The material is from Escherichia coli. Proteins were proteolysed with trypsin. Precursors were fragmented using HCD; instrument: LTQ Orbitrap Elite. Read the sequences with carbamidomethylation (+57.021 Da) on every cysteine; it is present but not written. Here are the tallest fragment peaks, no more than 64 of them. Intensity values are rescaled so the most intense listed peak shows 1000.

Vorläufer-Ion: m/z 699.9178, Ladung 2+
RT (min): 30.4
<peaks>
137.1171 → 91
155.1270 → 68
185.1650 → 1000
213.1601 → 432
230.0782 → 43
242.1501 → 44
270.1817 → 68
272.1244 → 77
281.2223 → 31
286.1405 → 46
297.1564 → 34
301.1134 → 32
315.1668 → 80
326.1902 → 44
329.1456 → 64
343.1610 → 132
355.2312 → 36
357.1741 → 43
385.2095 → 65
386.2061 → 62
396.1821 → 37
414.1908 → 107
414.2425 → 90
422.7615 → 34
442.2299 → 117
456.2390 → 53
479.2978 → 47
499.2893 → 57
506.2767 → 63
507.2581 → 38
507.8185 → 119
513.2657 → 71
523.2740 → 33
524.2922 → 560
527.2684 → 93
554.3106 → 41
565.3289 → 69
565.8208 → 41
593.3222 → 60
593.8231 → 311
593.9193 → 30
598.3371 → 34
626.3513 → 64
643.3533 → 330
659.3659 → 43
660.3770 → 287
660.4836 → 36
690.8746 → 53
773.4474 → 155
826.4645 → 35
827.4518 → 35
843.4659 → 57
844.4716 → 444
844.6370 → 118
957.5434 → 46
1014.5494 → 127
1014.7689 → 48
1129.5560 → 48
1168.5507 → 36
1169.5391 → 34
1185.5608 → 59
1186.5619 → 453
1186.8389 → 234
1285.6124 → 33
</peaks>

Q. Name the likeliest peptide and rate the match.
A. IVGDGIAIK(+8)PTGNK(+8)
Certainty: almost certain

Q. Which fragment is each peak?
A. 155.1270 [y1], 326.1902 [y3], 524.2922 [y5], 422.7615 [y8++], 479.2978 [y9++], 507.8185 [y10++], 565.3289 [y11++], 213.1601 [b2], 270.1817 [b3], 385.2095 [b4], 442.2299 [b5], 626.3513 [b7], 137.1171 [y1-H2O], 506.2767 [y5-H2O], 507.2581 [y5-NH3], 414.2425 [y8-NH3++], 185.1650 [a2], 230.0782 [internal GDG], 242.1501 [internal GIA], 272.1244 [internal VGD], 286.1405 [internal DGI], 329.1456 [internal VGDG], 343.1610 [internal GDGI], 355.2312 [internal GIAI], 357.1741 [internal DGIA], 565.8208 [y11++ iso1]

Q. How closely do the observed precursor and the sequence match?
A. Theory gives m/z 699.9179; the error is then -0.2 ppm.

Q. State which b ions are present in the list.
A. b2, b3, b4, b5 and b7.

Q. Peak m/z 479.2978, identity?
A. Peak at m/z 479.2978, assigned y9++: the last 9 residues (IAIKPTGNK), charge 2+.

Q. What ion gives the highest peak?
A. The annotation at m/z 185.1650 is a2, which stands for the first 2 residues (IV), charge 1+, minus CO.